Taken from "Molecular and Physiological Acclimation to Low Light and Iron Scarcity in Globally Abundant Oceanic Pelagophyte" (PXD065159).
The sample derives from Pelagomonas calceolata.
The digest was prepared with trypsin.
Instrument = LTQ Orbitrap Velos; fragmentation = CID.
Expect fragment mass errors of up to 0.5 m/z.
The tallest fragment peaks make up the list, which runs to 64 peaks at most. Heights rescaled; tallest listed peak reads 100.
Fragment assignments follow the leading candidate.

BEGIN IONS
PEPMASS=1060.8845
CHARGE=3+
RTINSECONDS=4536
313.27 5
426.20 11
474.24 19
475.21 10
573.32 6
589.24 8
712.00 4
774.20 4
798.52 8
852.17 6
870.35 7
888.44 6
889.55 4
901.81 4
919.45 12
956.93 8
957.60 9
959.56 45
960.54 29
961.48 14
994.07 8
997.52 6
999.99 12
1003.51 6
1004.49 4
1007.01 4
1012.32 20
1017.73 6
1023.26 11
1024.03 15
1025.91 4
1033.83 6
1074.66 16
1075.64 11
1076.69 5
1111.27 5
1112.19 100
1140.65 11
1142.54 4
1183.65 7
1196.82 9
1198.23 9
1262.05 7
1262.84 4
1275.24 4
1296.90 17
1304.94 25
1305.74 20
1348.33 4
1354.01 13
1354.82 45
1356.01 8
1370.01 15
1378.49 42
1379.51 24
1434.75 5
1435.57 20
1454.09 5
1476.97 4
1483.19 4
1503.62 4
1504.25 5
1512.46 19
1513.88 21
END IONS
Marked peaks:
- 313.27: b3
- 426.20: b4
- 474.24: y4
- 573.32: b5
- 589.24: y5
- 774.20: y12^2
- 798.52: y19^3
- 852.17: y13^2
- 888.44: y8
- 889.55: y8 13C
- 919.45: y22^3
- 956.93: y23^3
- 959.56: y9
- 960.54: y9 13C
- 1023.26: y25^3
- 1074.66: y10
- 1142.54: b10-17
- 1196.82: y19^2
- 1296.90: b21^2
- 1304.94: y21^2
- 1354.01: b22^2
- 1378.49: y22^2
- 1434.75: y23^2
Rank 1: [Acetyl]-AAQLFSELEQTFARK[TMT6plex]DDAAVEDVVTR
How sure: 99%
Mods: acetylation on the N-terminus and a TMT 6/10/11-plex tag on K15
Theoretical neutral mass: 3179.6302 Da
Bond coverage: 12 of 25
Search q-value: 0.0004
Species: Pelagomonas calceolata